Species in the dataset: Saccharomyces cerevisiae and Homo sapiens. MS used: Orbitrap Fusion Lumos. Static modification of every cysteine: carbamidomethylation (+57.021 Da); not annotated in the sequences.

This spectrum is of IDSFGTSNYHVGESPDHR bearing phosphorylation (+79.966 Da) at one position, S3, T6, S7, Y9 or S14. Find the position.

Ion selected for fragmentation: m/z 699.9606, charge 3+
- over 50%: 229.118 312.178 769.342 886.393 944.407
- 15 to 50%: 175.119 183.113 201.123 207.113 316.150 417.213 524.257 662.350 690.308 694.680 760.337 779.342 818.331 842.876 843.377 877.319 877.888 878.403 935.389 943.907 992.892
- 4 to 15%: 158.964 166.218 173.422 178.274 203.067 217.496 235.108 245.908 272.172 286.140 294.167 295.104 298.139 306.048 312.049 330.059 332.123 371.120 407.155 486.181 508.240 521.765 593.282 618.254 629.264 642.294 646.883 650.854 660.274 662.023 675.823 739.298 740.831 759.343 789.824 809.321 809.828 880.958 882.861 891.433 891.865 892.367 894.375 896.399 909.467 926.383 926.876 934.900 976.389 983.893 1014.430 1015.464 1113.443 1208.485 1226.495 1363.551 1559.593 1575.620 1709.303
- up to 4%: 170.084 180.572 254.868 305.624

Evidence: y7 at 877.319, y8 at 976.389 and y9 at 1113.443. Fits S14. Does not fit Y9. There is a fit between y7 at 877.319, y8 at 976.389 and y9 at 1113.443 and S14, and none between y7 at 877.319, y8 at 976.389 and y9 at 1113.443 and S7. Fits S14, not T6: y12^2 at 739.298, y7 at 877.319 and y8 at 976.389. Site = S14; peptide = IDSFGTSNYHVGES[Phospho]PDHR.

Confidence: 0.99
Assignments: 175.119 [y1] | 312.178 [y2] | 524.257 [y4] | 877.319 [y7] | 976.389 [y8] | 1113.443 [y9] | 739.298 [y12^2] | 789.824 [y13^2] | 818.331 [y14^2] | 891.865 [y15^2] | 935.389 [y16^2] | 992.892 [y17^2] | 229.118 [b2] | 316.150 [b3] | 294.167 [y2-H2O] | 593.282 [y5-H3PO4] | 779.342 [y7-H3PO4] | 878.403 [y8-H3PO4] | 1015.464 [y9-H3PO4] | 508.240 [y9-H3PO4^2] | 740.831 [y13-H3PO4^2] | 769.342 [y14-H3PO4^2] | 809.321 [y14-H2O^2] | 842.876 [y15-H3PO4^2] | 882.861 [y15-H2O^2] | 886.393 [y16-H3PO4^2] | 926.383 [y16-H2O^2] | 926.876 [y16-NH3^2] | 943.907 [y17-H3PO4^2] | 983.893 [y17-H2O^2] | 298.139 [b3-H2O] | 690.308 [b7-H2O] | 201.123 [a2] | 203.067 [internal DS] | 207.113 [internal SF-CO] | 235.108 [internal SF] | 286.140 [internal VGE] | 407.155 [internal DSFG] | 809.828 [y14-H2O^2+i] | 843.377 [y15-H3PO4^2+i] | 892.367 [y15^2+i] | 944.407 [y17-H3PO4^2+i]